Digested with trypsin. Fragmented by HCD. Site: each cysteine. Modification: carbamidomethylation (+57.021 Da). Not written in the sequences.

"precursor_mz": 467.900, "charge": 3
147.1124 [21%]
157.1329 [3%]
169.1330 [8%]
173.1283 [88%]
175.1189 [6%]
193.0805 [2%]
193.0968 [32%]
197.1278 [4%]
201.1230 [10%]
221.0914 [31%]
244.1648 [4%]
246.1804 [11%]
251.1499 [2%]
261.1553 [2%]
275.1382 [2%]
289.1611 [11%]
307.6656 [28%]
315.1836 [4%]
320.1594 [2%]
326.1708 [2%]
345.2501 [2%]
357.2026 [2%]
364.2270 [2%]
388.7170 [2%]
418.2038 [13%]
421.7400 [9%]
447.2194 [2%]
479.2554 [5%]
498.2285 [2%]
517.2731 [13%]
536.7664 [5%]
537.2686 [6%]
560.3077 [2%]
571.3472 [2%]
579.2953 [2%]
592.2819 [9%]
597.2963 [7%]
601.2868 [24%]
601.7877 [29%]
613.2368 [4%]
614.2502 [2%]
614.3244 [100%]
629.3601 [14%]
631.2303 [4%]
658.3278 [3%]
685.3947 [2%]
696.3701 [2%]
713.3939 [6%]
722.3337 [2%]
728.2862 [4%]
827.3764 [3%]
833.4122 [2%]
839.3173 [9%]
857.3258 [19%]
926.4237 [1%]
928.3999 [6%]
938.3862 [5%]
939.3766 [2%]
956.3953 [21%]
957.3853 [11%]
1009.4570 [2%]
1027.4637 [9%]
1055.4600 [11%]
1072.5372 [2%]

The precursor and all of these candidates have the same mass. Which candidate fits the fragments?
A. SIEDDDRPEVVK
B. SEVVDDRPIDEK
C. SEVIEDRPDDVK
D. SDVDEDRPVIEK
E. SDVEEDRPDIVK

Answer: A
b and y ions with a match: 13 for A, 1 for B, 2 for C, 1 for D and 6 for E.

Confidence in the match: 99%
Fragment annotation: 173.1283 [y3++], 601.7877 [y10++ M+1], 601.2868 [y10++], 147.1124 [y1], 246.1804 [y2], 201.1230 [b2], 421.7400 [y7++], 592.2819 [y10-H2O++], 537.2686 [y9++ M+1], 928.3999 [b8], 536.7664 [y9++], 479.2554 [y8++], 571.3472 [y5], 1072.5372 [y9], 326.1708 [int PEV], 364.2270 [y6++], 498.2285 [int DRPE], 345.2501 [y3]